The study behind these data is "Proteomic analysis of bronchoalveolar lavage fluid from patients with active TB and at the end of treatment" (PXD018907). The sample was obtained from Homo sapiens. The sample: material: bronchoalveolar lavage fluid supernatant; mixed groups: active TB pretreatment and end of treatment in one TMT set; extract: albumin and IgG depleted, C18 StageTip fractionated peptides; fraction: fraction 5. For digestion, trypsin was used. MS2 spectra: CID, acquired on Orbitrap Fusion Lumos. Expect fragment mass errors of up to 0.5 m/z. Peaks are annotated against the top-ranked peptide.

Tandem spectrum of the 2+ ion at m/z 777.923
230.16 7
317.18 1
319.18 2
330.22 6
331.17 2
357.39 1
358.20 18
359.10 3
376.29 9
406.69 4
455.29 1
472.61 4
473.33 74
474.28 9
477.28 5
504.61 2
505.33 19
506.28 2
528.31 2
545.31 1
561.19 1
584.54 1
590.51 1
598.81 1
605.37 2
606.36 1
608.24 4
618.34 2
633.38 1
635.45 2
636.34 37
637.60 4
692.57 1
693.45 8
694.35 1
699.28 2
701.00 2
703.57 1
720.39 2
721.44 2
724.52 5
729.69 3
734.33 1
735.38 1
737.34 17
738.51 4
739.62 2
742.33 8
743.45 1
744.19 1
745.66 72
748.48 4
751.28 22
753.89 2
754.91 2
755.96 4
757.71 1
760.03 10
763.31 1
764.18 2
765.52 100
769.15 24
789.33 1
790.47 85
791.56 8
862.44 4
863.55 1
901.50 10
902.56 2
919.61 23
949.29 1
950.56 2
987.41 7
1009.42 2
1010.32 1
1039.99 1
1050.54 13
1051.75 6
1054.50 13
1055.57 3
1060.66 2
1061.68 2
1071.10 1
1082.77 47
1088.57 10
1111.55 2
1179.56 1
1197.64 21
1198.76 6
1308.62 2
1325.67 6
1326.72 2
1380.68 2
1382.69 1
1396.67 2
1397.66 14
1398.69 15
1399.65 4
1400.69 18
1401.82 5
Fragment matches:
ion	m/z
y1 +K(tmt)	376.29
y2 +P	473.33
y4 +GY	693.45
y5 +P	790.47
y6 +E	919.61
y7 +M	1050.54
y8 +F	1197.64
b1 +(tmt)-Q	358.20
b2 +F	505.33
b4 +ME	765.52
b5 +P	862.44
b3-H2O	618.34
b4-NH3	748.48
a1	330.22
a2	477.28
a3	608.24
a4	737.34
a7	1054.50
b3 or y3	636.34
b6-H2O or y6-H2O	901.50
precursor-H2O 2+	769.15
b1 M+1	359.10
y2 M+1	474.28
b2 M+1	506.28
y4 M+1	694.35
y5 M+1	791.56
b5 M+1	863.55
y8 M+1	1198.76
Leading candidate: (tmt)-QFMEPGYPK(tmt)
Est. probability: 99%
Next best: none
Modifications: a TMT 6/10/11-plex tag on the N-terminus and a TMT 6/10/11-plex tag on K9; Calculated monoisotopic mass: 1553.8318 Da; Matched intensity: 59%; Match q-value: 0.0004; Protein match: Neutrophil collagenase (MMP8, P22894); Location: 403-411; Organism: Homo sapiens; Residues the ladder does not order: G6-Y7